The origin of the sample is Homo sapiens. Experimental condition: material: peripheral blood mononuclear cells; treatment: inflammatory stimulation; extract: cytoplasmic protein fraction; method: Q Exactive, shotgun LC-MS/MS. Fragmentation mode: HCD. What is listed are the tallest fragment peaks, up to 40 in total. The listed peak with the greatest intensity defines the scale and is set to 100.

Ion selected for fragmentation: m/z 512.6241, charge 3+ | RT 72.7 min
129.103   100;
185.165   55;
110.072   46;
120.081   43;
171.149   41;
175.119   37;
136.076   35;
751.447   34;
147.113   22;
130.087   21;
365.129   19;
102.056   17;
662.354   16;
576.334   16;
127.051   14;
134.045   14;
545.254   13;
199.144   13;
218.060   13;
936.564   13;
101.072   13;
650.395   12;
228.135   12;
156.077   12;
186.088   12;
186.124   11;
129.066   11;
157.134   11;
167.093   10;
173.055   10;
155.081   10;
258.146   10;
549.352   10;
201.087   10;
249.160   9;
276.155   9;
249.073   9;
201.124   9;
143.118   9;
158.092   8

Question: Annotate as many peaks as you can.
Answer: 175.119 [y1]; 549.352 [y4]; 650.395 [y5]; 751.447 [y6]; 936.564 [y8]; 576.334 [y11 2+]; 662.354 [y13 2+]; 158.092 [y1-NH3]; 185.165 [a2]; 120.081 [imm. F]

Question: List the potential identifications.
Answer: LVGDGGTGKTTFVKR (0.99)

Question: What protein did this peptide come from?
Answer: GTP-binding nuclear protein Ran (RAN, P62826), residues 15 to 29.

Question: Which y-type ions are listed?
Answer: y1, y4, y5, y6, y8, y11 and y13.